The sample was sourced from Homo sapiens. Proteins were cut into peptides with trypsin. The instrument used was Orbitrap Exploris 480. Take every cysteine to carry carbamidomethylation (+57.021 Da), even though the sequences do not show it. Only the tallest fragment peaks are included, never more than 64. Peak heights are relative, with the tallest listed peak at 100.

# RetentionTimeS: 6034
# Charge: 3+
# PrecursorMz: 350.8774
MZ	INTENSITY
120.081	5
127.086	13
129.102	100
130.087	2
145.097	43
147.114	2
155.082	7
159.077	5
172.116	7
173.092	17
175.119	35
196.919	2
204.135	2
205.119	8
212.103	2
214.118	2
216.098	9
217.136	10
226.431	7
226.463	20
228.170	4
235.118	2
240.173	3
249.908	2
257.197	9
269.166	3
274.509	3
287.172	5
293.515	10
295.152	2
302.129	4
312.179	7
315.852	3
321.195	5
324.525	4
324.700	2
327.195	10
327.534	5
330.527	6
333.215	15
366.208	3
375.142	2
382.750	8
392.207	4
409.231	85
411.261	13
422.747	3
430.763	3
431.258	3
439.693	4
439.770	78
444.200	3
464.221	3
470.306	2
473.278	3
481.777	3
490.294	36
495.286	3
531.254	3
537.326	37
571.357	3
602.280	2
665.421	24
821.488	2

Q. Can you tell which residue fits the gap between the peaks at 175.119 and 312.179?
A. It works out to 137.060, which fits histidine (H) (residue mass 137.059).

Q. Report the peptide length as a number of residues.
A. Length: 10 residues.

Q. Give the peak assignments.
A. y1 (175.119); y2 (312.179); y3 (409.231); y3^2 (205.119); y4 (537.326); y4^2 (269.166); y5 (665.421); y5^2 (333.215); y6^2 (382.750); y7^2 (411.261); y7^3 (274.509); y8^2 (439.770); y8^3 (293.515); y9^2 (490.294); b2 (173.092); y2-17 (295.152); y3-17 (392.207); y5-17^2 (324.700); y8-17^2 (431.258); y9-17^2 (481.777); b2-18 (155.082); b3-18 (212.103); a2 (145.097); int. TG (159.077); int. GGV (214.118); int. TGG (216.098); int. VK (228.170); int. PH (235.118); int. KK (257.197)

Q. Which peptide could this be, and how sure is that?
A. {"ATGGVKKPHR": 0.99}